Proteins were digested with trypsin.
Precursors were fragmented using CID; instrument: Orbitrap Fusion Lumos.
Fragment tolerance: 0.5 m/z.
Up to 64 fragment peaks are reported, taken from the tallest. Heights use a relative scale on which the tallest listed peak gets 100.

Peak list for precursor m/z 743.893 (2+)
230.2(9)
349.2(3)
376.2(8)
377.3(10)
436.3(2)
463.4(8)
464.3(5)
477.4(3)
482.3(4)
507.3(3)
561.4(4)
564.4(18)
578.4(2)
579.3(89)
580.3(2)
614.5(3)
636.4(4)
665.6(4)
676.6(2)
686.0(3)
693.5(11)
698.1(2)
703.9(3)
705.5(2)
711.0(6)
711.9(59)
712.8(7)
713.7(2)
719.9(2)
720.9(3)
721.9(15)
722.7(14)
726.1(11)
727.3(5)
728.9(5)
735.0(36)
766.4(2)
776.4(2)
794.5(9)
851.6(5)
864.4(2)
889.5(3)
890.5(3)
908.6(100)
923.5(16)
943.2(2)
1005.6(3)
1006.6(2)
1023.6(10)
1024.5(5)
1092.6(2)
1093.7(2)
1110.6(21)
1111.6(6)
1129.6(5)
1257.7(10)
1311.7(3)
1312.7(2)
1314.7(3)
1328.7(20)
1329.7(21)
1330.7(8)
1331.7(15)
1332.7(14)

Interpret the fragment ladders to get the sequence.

For the precursor at m/z 743.893 in charge state 2+, the neutral mass is 1485.771 Da.

Starting from water plus a proton (19.018), the y series reads from the C-terminus:
y1 376.2: +357.2 = K(+229.16)
y2 463.4: +87.2 = S
y3 564.4: +101.0 = T
y4 693.5: +129.1 = E
y6 851.6: +158.1 = a mass that would fit A + S, or G + T
y7 908.6: +57.0 = G
y8 1023.6: +115.0 = D
y9 1110.6: +87.0 = S
The last y ion falls 376.2 short of MH+, which corresponds to F with the terminal +229.16

The b-ion series, read from the N-terminus, with a start of 1.007 (one proton):
b1 377.3: +376.3 = F with the terminal +229.16
b3 579.3: +202.0 = a mass that would fit A + M, or D + S, or T + T
b4 636.4: +57.1 = G
b 923.5: +287.1 = a mass that would fit M + R, or T + W
b 1024.5: +101.0 = T
b 1111.6: +87.1 = S
Interval from the last b ion to the full peptide (MH+ less H2O): 357.2 = K(+229.16)

Partial sequence: [+229.1629]-FSDG[158.1 Da]ETSK[+229.1629].

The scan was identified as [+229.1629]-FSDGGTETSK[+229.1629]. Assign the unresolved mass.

158.1 = GT (calculated 158.069)
Peptide mass: 1485.772 Da (calculated).

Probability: 0.99
Annotated peaks: {"y7": 908.6, "b3": 579.3, "prec-H2O 2+": 735.0, "y9": 1110.6, "y3": 564.4, "b7": 923.5, "y4": 693.5, "y8": 1023.6, "b1": 377.3, "b6 or y5": 794.5, "y2": 463.4, "y1": 376.2, "b9": 1111.6, "b8": 1024.5, "y6": 851.6, "b4": 636.4, "b3-H2O": 561.4, "y7-H2O": 890.5, "y8-H2O": 1005.6, "y9-H2O": 1092.6, "a2": 436.3, "b3 13C": 580.3}